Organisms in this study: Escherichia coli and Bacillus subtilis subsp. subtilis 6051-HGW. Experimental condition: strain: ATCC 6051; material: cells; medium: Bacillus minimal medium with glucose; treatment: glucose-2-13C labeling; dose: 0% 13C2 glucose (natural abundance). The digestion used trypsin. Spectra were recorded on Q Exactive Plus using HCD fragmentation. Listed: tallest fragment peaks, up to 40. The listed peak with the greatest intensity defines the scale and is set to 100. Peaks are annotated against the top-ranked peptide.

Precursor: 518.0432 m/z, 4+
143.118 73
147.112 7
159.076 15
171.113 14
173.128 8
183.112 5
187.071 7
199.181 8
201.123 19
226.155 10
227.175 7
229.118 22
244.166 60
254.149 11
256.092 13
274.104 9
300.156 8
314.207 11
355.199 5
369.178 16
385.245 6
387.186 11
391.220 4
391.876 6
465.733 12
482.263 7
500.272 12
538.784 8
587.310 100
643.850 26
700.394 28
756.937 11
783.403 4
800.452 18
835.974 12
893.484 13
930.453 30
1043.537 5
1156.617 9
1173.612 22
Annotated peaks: 147.112 y(1), 244.166 y(2), 783.403 y(7), 538.784 y(9)^2, 1173.612 y(10), 587.310 y(10)^2, 391.876 y(10)^3, 643.850 y(11)^2, 700.394 y(12)^2, 756.937 y(13)^2, 800.452 y(14)^2, 835.974 y(15)^2, 893.484 y(16)^2, 171.113 b(2), 226.155 y(2)-H2O, 355.199 y(3)-H2O, 143.118 a(2), 159.076 AS internal, 173.128 SL-CO internal, 183.112 SL-H2O internal, 187.071 DA internal, 199.181 II-CO internal, 201.123 SL internal, 227.175 II internal, 229.118 ID internal, 256.092 DAS-H2O internal, 274.104 DAS internal, 300.156 IDA internal, 314.207 SLL internal, 385.245 ASLL internal, 387.186 IDAS internal, 391.220 PHR internal
Assignment: GIIDASLLIPHRPNQAEPK
Assignment confidence: very strong, 99%
Modified residues: none; Elemental formula: C92H153N27O27; Mass error: +0.4 ppm; Explained intensity: 85%; Cleavages seen: 12 of 18; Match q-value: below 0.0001; Organism: Bacillus subtilis; Measured neutral mass: 2068.144 Da; Order not fixed by the main ion series: G1-I2, H11-R12, P13-E17